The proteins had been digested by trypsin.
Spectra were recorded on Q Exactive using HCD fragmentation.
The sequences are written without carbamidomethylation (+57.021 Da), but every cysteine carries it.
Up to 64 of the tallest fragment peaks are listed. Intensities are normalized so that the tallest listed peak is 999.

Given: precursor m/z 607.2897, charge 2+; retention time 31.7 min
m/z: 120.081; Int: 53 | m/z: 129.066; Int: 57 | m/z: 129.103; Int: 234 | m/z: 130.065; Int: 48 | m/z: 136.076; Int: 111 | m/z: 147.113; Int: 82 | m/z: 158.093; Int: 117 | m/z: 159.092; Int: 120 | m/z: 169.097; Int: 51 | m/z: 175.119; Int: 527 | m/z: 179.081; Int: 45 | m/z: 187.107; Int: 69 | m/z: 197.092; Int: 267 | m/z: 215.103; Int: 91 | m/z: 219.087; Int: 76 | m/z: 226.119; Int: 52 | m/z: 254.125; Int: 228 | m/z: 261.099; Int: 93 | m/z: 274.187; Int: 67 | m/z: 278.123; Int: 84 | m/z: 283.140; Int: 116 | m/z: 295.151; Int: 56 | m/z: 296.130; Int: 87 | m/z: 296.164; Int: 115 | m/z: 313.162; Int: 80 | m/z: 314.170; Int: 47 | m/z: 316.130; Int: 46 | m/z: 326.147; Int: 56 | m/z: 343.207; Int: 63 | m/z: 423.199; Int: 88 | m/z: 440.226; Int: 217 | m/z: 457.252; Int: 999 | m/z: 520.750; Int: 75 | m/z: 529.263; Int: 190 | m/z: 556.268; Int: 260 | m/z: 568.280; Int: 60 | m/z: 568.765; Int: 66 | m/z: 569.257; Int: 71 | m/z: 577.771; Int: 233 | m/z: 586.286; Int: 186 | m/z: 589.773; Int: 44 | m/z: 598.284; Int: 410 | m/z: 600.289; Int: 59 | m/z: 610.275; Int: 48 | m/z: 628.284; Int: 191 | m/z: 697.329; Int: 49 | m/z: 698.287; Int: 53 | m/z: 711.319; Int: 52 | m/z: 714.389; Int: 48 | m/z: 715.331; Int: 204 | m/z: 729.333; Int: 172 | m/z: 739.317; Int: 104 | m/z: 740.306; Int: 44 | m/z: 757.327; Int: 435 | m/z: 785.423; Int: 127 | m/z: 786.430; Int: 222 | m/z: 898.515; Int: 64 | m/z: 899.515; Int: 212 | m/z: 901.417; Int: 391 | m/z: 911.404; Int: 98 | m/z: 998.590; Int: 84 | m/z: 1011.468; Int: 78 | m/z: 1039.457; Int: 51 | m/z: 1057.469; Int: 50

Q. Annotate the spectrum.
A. y1 = 175.119, y4 = 457.252, y6 = 715.331, y7 = 901.417, y8++ = 529.263, b2 = 313.162, b4 = 628.284, b5 = 757.327, b7 = 911.404, b8 = 1039.457, y1-NH3 = 158.093, y4-NH3 = 440.226, y5-H2O = 568.280, y6-H2O = 697.329, y8-NH3++ = 520.750, b2-H2O = 295.151, b4-H2O = 610.275, b5-H2O = 739.317, b5-NH3 = 740.306, a1 = 129.066, a4 = 600.289, a5 = 729.333, a8 = 1011.468, prec-H2O++ = 598.284, PGQ internal = 283.140, WE internal = 316.130, imm. W = 159.092

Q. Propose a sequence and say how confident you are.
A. (ac)-NRWEEPGQR
Chance of being right: 0.90
Alternatives: none in contention